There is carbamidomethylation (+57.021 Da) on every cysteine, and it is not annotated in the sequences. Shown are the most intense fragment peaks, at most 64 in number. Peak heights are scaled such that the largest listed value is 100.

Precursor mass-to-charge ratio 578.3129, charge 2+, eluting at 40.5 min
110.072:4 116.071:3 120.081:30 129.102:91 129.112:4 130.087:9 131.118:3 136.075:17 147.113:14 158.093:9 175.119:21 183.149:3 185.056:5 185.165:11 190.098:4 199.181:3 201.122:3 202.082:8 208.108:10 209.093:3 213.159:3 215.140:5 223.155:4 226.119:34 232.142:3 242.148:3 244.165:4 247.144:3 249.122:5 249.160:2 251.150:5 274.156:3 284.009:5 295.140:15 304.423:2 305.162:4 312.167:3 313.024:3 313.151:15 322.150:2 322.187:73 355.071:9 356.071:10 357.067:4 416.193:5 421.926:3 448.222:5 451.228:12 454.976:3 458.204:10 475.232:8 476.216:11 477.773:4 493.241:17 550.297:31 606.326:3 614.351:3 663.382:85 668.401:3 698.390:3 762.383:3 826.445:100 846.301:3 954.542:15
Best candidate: SNKYLVEFR, 99%
Molecular formula: C53H82N14O15; Monoisotopic mass: 1154.6084 Da; Matched intensity: 61%; Bonds covered: 7 of 8; Organism: Homo sapiens; Neutral mass: 1154.611 Da
Identified fragments: 120.081 = immonium F | 129.112 = immonium R | 136.075 = immonium Y | 158.093 = y1-NH3 | 175.119 = y1 | 185.056 = b2-NH3 | 185.165 = internal LV-CO | 202.082 = b2 | 213.159 = internal LV | 305.162 = y2-NH3 | 312.167 = b3-H2O | 313.151 = b3-NH3 | 322.187 = y2 | 451.228 = y3 | 475.232 = b4-H2O | 476.216 = b4-NH3 | 477.773 = y7 2+ | 493.241 = b4 | 550.297 = y4 | 606.326 = b5 | 663.382 = y5 | 826.445 = y6 | 954.542 = y7

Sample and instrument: The sample derives from Homo sapiens. The fragmentation method was HCD.